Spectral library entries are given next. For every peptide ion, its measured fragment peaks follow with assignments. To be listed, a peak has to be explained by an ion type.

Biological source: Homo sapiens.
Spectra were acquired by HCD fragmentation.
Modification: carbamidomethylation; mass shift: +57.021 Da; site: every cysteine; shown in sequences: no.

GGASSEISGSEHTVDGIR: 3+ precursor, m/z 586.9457
102.0548, int 36 "immonium E"; 110.0711, int 52 "immonium H"; 115.0500, int 111 "b2"; 129.0663, int 54 "internal GA"
158.0919, int 37 "a3"; 186.0869, int 237 "b3"; 217.0815, int 86 "internal SE"; 245.1250, int 62 "a4"
255.1092, int 67 "b4-H2O"; 273.1191, int 133 "b4"; 286.1034, int 115 "internal SSE-H2O"; 304.1125, int 82 "internal SSE"
330.1644, int 40 "internal SEI"; 342.1390, int 36 "b5-H2O"; 345.2237, int 273 "y3"; 399.2171, int 93 "y7^2"
460.2502, int 54 "y4"; 471.1843, int 36 "b6-H2O"; 507.2495, int 68 "y9^2"; 526.7572, int 75 "y10-H2O^2"
535.7653, int 285 "y10^2"; 559.3174, int 97 "y5"; 570.2764, int 125 "y11-H2O^2"; 579.2802, int 999 "y11^2"
580.9431, int 82 "precursor-H2O^3"; 626.8182, int 49 "y12-H2O^2"; 635.8210, int 785 "y12^2"; 660.3666, int 246 "y6"
691.3366, int 185 "y13-H2O^2"; 700.3419, int 383 "y13^2"; 734.8503, int 117 "y14-H2O^2"; 743.8583, int 575 "y14^2"
778.3644, int 100 "y15-H2O^2"; 787.3746, int 469 "y15^2"; 797.4244, int 185 "y7"; 926.4756, int 55 "y8"
1013.4954, int 42 "y9"; 1070.5277, int 135 "y10"; 1157.5503, int 320 "y11"; 1270.6475, int 40 "y12"
Reliability: 0.99